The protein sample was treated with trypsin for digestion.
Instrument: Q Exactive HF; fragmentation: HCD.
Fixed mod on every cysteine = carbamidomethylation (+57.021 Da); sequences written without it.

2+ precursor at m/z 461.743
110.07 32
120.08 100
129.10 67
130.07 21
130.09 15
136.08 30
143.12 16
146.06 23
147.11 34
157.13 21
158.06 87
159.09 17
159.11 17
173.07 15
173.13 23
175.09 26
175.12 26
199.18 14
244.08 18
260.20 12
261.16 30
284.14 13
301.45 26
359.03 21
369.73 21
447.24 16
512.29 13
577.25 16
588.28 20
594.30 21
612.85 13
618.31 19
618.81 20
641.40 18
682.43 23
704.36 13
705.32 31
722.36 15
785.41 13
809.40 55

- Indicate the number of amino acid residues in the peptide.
  Peptide length = 7 residues.

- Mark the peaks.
  147.11	y1 +K
261.16	y2 +N
447.24	y3 +W
594.30	y4 +F
722.36	y5 +Q
809.40	y6 +S
129.10	y1-H2O
130.09	y1-NH3
173.13	a2
120.08	imm F
159.09	imm W

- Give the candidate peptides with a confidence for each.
  * LSQFWNK 0.99

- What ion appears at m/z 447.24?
  m/z 447.24 = y3; the last 3 residues (WNK), charge 1+.

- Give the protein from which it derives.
  Endoplasmic reticulum transmembrane protein (bcap29, Q4VBR6), residues 44 to 50.

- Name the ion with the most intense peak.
  The m/z 120.08 peak is imm F, meaning the immonium ion of phenylalanine.